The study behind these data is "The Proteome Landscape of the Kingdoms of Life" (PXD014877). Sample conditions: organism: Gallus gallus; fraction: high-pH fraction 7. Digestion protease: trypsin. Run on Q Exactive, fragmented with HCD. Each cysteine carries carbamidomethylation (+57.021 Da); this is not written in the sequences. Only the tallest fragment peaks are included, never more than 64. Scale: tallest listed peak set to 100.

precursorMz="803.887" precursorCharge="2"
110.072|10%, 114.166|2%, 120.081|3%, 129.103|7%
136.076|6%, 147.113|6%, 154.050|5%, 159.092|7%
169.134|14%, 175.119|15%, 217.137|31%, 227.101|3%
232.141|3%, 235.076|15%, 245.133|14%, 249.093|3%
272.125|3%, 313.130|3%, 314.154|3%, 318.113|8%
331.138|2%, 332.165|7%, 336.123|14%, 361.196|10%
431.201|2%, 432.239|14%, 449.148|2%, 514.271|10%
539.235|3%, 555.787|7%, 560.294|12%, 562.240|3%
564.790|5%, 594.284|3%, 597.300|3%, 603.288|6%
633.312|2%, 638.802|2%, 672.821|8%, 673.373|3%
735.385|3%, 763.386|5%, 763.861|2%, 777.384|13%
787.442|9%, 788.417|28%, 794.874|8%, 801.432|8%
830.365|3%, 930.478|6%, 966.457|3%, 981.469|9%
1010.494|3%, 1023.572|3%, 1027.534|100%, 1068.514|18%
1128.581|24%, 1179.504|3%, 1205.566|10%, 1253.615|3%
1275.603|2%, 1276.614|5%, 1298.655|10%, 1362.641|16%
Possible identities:
1. IMSM(ox)TPEQLQAWR (50%)
2. LMSM(ox)TPEQLQAWR (50%)
I/L variants: identical fragment masses.
Fragment matches, taking the likeliest candidate: 159.092 imm. W, 175.119 y(1), 217.137 a(2), 227.101 internal PE, 235.076 internal SM(ox), 245.133 b(2), 249.093 internal M(ox)T, 314.154 b(3)-18, 318.113 internal SM(ox)T-18, 332.165 b(3), 336.123 internal SM(ox)T, 361.196 y(2), 432.239 y(3), 514.271 y(8)^2, 555.787 y(9)-18^2, 560.294 y(4), 562.240 b(5)-18, 564.790 y(9)^2, 672.821 y(11)-18^2, 673.373 y(5), 794.874 precursor-18^2, 801.432 y(6), 930.478 y(7), 1010.494 y(8)-17, 1027.534 y(8), 1128.581 y(9), 1275.603 y(10), 1298.655 y(11)-64, 1362.641 y(11)